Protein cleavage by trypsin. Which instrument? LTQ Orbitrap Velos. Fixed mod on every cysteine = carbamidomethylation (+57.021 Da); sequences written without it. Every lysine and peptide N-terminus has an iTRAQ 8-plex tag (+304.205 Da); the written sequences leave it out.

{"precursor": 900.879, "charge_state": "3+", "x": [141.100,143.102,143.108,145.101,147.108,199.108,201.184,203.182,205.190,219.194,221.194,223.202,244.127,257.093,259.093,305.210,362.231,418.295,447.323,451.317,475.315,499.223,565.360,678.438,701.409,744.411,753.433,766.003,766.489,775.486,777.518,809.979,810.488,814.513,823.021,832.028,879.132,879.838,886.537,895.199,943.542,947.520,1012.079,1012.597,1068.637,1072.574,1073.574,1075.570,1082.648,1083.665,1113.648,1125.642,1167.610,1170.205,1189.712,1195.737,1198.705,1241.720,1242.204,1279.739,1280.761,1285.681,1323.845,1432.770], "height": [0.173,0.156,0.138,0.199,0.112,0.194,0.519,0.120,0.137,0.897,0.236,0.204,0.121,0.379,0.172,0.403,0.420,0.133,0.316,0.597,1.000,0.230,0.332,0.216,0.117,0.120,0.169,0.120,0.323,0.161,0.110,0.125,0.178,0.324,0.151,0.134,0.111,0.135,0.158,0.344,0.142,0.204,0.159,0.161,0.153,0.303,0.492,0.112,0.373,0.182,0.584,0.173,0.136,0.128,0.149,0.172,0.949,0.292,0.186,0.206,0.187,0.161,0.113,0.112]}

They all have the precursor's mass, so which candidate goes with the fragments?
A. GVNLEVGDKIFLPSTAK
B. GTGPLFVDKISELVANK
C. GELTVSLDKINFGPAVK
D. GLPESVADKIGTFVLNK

GLPESVADKIGTFVLNK, option D. Matched b and y ions stand at 4 for A, 6 for B, 5 for C and 18 for D.

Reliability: very high, 99%
Annotated peaks: {"451.317": "y(1)", "565.360": "y(2)", "678.438": "y(3)", "777.518": "y(4)", "1082.648": "y(7)", "1195.737": "y(8)", "814.513": "y(9)²⁺", "1113.648": "y(15)²⁺", "1170.205": "y(16)²⁺", "362.231": "b(1)", "475.315": "b(2)", "701.409": "b(4)", "1073.574": "b(8)", "753.433": "b(9)²⁺", "809.979": "b(10)²⁺", "1012.079": "b(14)²⁺", "1068.637": "b(15)²⁺", "1125.642": "b(16)²⁺", "447.323": "a(2)", "895.199": "parent-NH3³⁺", "305.210": "intact tag", "810.488": "b(10)²⁺ isotope"}